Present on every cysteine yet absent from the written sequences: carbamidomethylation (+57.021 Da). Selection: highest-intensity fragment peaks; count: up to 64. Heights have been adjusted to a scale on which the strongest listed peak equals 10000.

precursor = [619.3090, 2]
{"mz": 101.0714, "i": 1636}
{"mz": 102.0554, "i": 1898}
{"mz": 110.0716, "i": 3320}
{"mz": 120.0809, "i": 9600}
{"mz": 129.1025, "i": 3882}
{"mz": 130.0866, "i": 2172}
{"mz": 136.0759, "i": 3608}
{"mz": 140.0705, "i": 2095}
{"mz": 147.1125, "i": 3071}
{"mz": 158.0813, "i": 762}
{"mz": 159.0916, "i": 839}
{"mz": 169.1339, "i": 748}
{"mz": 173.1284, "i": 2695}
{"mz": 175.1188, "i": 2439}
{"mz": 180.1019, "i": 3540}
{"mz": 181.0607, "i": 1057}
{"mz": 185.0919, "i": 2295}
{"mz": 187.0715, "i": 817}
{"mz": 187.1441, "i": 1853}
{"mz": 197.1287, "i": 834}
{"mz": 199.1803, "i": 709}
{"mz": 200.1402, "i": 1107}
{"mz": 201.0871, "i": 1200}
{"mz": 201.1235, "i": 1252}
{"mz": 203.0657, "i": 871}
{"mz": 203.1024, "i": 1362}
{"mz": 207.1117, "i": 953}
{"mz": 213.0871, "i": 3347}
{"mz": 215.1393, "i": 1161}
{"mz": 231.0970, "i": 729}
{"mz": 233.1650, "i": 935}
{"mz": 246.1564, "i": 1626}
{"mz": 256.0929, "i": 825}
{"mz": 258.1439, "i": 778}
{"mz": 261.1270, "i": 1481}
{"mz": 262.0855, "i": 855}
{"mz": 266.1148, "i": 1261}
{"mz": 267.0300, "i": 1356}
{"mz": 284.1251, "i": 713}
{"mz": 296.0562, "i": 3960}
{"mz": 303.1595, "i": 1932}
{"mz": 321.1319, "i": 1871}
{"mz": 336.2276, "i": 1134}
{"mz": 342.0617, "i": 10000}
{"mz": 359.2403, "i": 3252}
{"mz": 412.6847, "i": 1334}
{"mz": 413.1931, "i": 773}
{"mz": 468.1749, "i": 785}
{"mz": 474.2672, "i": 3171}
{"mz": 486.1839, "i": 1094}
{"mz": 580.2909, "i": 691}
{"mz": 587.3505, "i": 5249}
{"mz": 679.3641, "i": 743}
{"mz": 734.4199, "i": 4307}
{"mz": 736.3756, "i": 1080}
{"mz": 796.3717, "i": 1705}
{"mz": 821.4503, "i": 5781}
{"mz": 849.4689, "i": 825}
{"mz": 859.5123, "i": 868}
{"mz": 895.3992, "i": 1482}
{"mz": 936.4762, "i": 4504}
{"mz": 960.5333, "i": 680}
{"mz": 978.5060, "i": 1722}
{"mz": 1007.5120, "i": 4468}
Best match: ETADSFLDLAR 99%
Theoretical neutral mass: 1236.5986 Da
Precursor error: +3.9 ppm
Share of listed intensity explained: 40%
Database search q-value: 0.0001
Precursor neutral mass: 1236.603 Da
Residues whose order the peaks leave open: E1-T2
Interpreted peaks: y1 175.1188, y2 246.1564, y3 359.2403, y4 474.2672, y5 587.3505, y6 734.4199, y7 821.4503, y8 936.4762, y9 1007.5120, b2 231.0970, b2-H2O 213.0871, b3-H2O 284.1251, b5-H2O 486.1839, a1 102.0554, a2 203.1024, F immonium 120.0809

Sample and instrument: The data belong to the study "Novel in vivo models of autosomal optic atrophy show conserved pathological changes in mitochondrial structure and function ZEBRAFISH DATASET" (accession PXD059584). Sample species: Danio rerio. Recorded for this sample: material: larval heads. Digestion enzyme: trypsin. Note that the instrument was Q Exactive. Fragment m/z values are singly charged equivalents where a charge could be assigned, and as recorded otherwise.